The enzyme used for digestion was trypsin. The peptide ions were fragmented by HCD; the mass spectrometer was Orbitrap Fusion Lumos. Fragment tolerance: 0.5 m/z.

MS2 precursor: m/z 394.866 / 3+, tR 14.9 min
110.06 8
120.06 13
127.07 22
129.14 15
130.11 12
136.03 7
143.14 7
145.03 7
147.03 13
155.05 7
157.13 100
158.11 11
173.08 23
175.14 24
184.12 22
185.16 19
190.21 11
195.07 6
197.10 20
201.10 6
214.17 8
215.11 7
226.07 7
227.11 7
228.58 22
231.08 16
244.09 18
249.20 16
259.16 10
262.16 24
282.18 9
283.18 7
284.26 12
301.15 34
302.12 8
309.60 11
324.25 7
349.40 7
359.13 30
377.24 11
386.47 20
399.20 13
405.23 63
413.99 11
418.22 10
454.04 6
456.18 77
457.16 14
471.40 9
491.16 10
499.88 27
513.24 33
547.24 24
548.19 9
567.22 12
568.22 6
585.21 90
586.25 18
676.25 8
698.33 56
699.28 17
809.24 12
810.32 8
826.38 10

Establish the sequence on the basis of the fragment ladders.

The precursor, m/z 394.866 with charge state 3+, has neutral mass 1181.576 Da.

The y-ion series, read from the C-terminus, with a start of 19.018 (water plus a proton):
y1 175.14: +156.12 = R
y2 262.16: +87.02 = S
y3 399.20: +137.04 = H
y4 456.18: +56.98 = G
y5 585.21: +129.03 = E
y6 698.33: +113.12 = L/I
y7 826.38: +128.05 = K/Q
Delta (MH+ - last y): 356.20 = residues not identified by this step

Putting the steps together: [gap 356.20](K/Q)LEGHSR. This is not a full sequence. Each L may be isoleucine.

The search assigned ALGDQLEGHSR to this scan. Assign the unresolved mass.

The gap of 356.20 is ALGD, calculated 356.170.
Whole peptide: calculated 1181.579 Da, measured 1181.576.

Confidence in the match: 99%
Ions assigned: {"175.14": "y1", "262.16": "y2", "399.20": "y3", "456.18": "y4", "228.58": "y4^2", "585.21": "y5", "698.33": "y6", "826.38": "y7", "413.99": "y7^2", "471.40": "y8^2", "499.88": "y9^2", "244.09": "y2-H2O", "214.17": "a3", "157.13": "a2 or y1-H2O", "110.06": "H immonium", "457.16": "y4 isotope", "586.25": "y5 isotope", "699.28": "y6 isotope"}